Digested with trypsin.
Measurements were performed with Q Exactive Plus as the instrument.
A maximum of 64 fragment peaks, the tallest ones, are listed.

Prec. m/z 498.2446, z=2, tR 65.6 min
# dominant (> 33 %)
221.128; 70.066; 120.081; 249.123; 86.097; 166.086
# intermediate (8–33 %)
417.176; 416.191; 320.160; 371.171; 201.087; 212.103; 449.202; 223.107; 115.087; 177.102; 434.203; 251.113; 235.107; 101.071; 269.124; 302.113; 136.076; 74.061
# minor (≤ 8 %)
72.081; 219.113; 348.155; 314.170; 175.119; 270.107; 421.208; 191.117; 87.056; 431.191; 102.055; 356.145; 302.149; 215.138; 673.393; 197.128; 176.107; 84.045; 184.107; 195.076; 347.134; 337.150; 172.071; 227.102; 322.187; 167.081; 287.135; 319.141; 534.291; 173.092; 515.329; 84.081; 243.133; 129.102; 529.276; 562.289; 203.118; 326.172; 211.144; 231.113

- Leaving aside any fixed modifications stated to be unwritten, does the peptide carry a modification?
  No, nothing to report.

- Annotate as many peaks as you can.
  166.086 y1
223.107 y2
337.150 y3
434.203 y4
249.123 b2
320.160 b3
449.202 b4
562.289 b5
319.141 y3-H2O
416.191 y4-H2O
417.176 y4-NH3
231.113 b2-H2O
302.149 b3-H2O
431.191 b4-H2O
74.061 a1
221.128 a2
421.208 a4
534.291 a5
172.071 int NG
173.092 int AE-CO
184.107 int PN-CO
191.117 int FA-CO
201.087 int AE
211.144 int IP
212.103 int PN
215.138 int EI-CO
219.113 int FA
243.133 int EI
269.124 int PNG
314.170 int AEI
348.155 int FAE
70.066 imm. P
84.045 imm. E-H2O
86.097 imm. L/I
87.056 imm. N
102.055 imm. E
120.081 imm. F

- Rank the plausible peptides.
    TFAEIPNGF - confident

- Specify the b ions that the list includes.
  b2, b3, b4 and b5.

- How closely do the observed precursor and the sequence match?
  theoretical_mz=498.2453; error=-1.4 ppm.

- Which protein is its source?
  Protein fucoxanthin chlorophyll a/c protein (PTTT1_LOCUS28968, A0A8J9X526), residues 100 to 108; it is shared, with other genes numbering 1.